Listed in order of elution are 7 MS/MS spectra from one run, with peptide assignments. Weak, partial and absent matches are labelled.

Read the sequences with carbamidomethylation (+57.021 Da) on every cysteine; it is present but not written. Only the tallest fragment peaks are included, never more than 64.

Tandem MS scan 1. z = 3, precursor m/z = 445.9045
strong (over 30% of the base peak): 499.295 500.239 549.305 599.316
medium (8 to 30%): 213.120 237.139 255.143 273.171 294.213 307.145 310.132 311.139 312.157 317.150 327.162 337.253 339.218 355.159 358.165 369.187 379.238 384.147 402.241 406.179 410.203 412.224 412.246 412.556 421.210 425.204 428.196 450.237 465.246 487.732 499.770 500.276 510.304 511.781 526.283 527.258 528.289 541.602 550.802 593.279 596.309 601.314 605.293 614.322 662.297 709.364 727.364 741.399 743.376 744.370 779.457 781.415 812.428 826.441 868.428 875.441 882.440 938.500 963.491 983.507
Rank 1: THVVREDLNPR
How sure: confident
Mass error: -10.3 ppm; Source protein: Extended synaptotagmin-1 (Esyt1, Q3U7R1); Protein's organism: Mus musculus
Ion assignments:
255.143 y2-NH3
369.187 y3-NH3
410.203 b7-H2O^2
412.224 y10^3
450.237 y7^2
499.295 y4
499.770 y8^2
500.276 y8^2 13C
549.305 y9^2
596.309 y5-H2O
614.322 y5
882.440 y7-NH3

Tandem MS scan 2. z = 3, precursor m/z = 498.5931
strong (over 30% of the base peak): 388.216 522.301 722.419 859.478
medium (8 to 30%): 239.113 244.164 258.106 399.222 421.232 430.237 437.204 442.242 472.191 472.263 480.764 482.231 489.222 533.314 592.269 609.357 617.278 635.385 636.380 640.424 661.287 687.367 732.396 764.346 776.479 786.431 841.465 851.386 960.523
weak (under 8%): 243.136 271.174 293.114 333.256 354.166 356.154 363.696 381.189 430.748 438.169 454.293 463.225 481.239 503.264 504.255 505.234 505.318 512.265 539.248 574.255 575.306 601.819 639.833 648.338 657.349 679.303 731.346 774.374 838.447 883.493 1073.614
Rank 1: YQEITHSIYLAR
How sure: confident
Mass error: -6.7 ppm; Source protein: Tyrosine-protein kinase BAZ1B (Baz1b, Q9Z277); Protein's organism: Mus musculus
Ion assignments:
421.232 y7-H2O^2
430.237 y7^2
480.764 y8^2
481.239 int. EITH
522.301 y4
601.819 y10^2
635.385 y5
657.349 y11-NH3^2
722.419 y6
841.465 y7-H2O
859.478 y7
960.523 y8
1073.614 y9
Probably co-isolated: LPVALDPGSK, 2+, precursor 498.79. Ions: y4 388.216, b6 609.357, y7 687.367, y8 786.431

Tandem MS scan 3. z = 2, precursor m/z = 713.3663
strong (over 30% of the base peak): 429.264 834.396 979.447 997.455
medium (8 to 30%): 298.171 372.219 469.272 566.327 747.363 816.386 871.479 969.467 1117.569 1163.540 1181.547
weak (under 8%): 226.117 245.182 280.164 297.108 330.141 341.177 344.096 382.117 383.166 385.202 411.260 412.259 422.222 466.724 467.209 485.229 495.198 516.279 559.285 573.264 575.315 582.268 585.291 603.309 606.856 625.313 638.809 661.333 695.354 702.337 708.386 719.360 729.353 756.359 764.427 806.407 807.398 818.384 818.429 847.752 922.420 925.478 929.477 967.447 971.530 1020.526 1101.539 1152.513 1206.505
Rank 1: RGKSYSQTFHSK
How sure: likely
Ion assignments:
429.264 b4
661.333 b6-H2O
807.398 b7
816.386 y7-H2O
834.396 y7
979.447 y8-H2O
997.455 y8

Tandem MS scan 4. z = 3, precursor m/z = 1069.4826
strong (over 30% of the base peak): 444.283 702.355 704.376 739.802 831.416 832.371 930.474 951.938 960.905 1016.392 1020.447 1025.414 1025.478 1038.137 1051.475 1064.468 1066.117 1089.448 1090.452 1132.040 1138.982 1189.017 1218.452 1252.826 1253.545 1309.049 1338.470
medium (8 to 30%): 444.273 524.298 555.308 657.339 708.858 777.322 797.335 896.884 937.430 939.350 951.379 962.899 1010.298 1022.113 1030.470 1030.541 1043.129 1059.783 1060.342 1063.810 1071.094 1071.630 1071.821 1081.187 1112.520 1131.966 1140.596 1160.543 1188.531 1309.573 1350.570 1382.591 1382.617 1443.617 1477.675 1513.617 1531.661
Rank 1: IKAEVEEEM(ox)EEEEAEEEQVVEEEPTVK
How sure: probable
Mass error: +0.9 ppm; Source protein: Nucleolar protein 58 (Nop58, Q6DFW4); Protein's organism: Mus musculus
Ion assignments:
444.283 y4
524.298 b5-NH3
555.308 y5-H2O
702.355 y6
831.416 y7
930.474 y8
937.430 y16^2
960.905 b16^2
1025.414 b17^2
1063.810 precursor-NH3^3
1089.448 b18^2
1138.982 b19^2
1140.596 y10-NH3
1188.531 b20^2
1309.049 b22-NH3^2

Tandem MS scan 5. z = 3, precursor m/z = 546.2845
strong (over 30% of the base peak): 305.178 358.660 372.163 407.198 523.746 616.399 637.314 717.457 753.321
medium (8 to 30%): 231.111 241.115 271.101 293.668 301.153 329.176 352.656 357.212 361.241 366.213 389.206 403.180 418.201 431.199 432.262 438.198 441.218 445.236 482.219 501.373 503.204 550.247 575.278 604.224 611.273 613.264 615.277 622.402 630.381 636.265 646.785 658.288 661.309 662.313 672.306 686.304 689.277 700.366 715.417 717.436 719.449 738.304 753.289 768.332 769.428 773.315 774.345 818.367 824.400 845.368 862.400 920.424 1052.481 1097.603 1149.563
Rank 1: YAHMVNGFTALALTK
How sure: probable
Mass error: -7.7 ppm; Source protein: Adenylosuccinate synthetase isozyme 1 (Adss1, P28650); Protein's organism: Mus musculus
Ion assignments:
358.660 b6^2
361.241 y3
372.163 b3
503.204 b4
616.399 y6
717.457 y7
920.424 b8

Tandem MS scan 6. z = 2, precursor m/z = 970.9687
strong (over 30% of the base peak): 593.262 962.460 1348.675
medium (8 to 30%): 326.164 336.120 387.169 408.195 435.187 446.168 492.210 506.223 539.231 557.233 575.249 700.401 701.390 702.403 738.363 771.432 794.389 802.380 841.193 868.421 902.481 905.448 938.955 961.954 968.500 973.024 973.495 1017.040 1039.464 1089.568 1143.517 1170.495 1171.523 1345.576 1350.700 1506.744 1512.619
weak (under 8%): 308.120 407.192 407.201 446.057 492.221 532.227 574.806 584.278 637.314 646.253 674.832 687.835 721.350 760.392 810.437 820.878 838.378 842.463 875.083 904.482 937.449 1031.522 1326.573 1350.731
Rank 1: STM(ox)VGTPYWMAPEVVTR
How sure: probable
Mass error: +2.9 ppm
Ion assignments:
336.120 b3
435.187 b4
492.210 b5
575.249 b6-H2O
593.262 b6
674.832 y11^2
700.401 y6
771.432 y7
794.389 y14-H2O^2
868.421 y15-NH3^2
902.481 y8
961.954 precursor-H2O^2
962.460 precursor-NH3^2
1039.464 b9
1170.495 b10
1348.675 y11
1506.744 y13

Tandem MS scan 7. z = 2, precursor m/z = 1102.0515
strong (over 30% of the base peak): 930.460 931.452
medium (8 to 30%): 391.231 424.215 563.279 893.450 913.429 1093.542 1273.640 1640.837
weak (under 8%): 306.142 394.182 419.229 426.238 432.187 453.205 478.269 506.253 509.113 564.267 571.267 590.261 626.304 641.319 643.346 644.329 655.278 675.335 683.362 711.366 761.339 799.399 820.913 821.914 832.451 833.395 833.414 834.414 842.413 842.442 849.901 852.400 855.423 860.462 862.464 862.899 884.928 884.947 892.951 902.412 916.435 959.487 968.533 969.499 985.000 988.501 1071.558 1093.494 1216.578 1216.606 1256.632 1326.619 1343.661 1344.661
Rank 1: AYAISGPTVQDGLPPFNWNR
How sure: probable
Mass error: +1.2 ppm; Source protein: Phospholipase B-like 1 (Plbd1, Q8VCI0); Protein's organism: Mus musculus
Ion assignments:
306.142 b3
419.229 b4
426.238 int. PTVQ
478.269 a5
506.253 b5
563.279 b6
820.913 y14^2
833.414 y6
842.442 b9-H2O
860.462 b9
892.951 y16^2
913.429 y7-NH3
930.460 y7
985.000 y18^2
988.501 b10
1093.542 precursor-NH3^2
1256.632 b13-NH3
1273.640 b13
1326.619 y11-NH3
1343.661 y11
1344.661 y11 13C
1640.837 y14

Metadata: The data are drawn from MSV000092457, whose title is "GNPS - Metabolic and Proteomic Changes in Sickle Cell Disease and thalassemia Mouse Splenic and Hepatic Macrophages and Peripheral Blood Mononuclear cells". Taxon: Mus musculus. Conditions of this sample: material: spleen macrophages; health: beta-thalassemia; genotype: Hbbth3/+ (heterozygous beta1/beta2 globin deletion). Proteolysis was carried out with trypsin. Source instrument: timsTOF Pro 2.